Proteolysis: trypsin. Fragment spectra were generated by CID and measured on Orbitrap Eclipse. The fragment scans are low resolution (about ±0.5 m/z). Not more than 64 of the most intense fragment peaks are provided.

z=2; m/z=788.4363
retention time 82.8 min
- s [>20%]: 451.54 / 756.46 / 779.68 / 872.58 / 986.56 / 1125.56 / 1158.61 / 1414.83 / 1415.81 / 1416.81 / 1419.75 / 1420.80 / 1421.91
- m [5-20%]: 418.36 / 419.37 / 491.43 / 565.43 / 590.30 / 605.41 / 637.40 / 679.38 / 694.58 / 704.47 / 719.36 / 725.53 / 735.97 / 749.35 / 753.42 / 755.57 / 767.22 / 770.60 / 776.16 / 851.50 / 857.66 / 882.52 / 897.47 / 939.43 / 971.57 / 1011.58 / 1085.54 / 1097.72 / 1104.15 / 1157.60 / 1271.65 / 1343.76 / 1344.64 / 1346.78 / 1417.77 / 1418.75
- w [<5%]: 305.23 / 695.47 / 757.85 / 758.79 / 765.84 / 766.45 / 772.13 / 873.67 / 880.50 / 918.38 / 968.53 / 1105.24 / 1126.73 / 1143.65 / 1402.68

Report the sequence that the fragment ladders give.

The precursor sits at m/z 788.4363 with charge 2+, so the neutral mass is 1574.858 Da.

y series, read from the C-terminus, starting from water plus a proton (19.018):
y1 451.54: +432.52 = K(+304.21)
y2 637.40: +185.86 = W
y3 694.58: +57.18 = G
y4 857.66: +163.08 = Y
y5 986.56: +128.90 = E
y7 1158.61: +172.05 = a mass that would fit A + T, or D + G
Mass difference, last y ion to MH+: 417.26 = L/I with the terminal +304.21

b series | from N-terminus | start H+ (1.007):
b1 418.36: +417.35 = L/I with the terminal +304.21
b3 590.30: +171.94 = a mass that would fit A + T, or D + G
b4 719.36: +129.06 = E
b5 882.52: +163.16 = Y
b6 939.43: +56.91 = G
b7 1125.56: +186.13 = W
From the last b ion to the whole peptide (MH+, less water): 432.29 = K(+304.21)

These steps get as far as [TMTpro]-L[171.94 Da]EYGWK[TMTpro], leaving the gaps open. Each L may be isoleucine.

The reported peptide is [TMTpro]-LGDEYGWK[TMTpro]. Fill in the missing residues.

GD accounts for the 171.94 gap (calc. 172.048).
Calculated mass 1574.859 Da; observed 1574.858 Da.

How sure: confident, 99%
Interpreted peaks:
precursor-18^2: 779.68
b7: 1125.56
y5: 986.56
y1: 451.54
y7: 1158.61
b3: 590.30
y3: 694.58
b5: 882.52
y4: 857.66
b4: 719.36
b6: 939.43
b1: 418.36
y2: 637.40
y5-18: 968.53
b7 iso1: 1126.73
y3 iso1: 695.47